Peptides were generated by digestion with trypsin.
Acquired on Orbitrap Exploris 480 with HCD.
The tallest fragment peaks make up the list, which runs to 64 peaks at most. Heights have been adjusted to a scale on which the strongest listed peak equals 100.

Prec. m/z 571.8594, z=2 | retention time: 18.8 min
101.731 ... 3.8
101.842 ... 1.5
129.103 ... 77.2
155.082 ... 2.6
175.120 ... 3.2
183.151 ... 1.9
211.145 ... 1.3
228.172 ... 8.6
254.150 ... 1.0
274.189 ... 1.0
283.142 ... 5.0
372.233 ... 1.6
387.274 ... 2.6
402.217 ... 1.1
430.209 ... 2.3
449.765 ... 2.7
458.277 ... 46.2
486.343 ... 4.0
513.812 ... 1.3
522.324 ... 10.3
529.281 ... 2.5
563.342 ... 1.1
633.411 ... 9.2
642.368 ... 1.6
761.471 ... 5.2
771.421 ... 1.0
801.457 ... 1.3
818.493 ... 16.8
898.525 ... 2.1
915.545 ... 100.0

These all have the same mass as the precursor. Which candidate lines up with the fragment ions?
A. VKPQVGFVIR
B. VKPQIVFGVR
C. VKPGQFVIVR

C: VKPGQFVIVR. Matched b and y ions per candidate: 7 for A, 7 for B and 11 for C.

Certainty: 99%
Identified fragments: PG internal = 155.082, y1 = 175.120, b2-NH3 = 211.145, b2 = 228.172, y2 = 274.189, PGQ internal = 283.142, y3 = 387.274, PGQF internal = 430.209, y8-NH3++ = 449.765, y8++ = 458.277, y4 = 486.343, y9-NH3++ = 513.812, y9++ = 522.324, PGQFV internal = 529.281, prec-NH3++ = 563.342, y5 = 633.411, PGQFVI internal = 642.368, y6 = 761.471, y7 = 818.493, y8-NH3 = 898.525, y8 = 915.545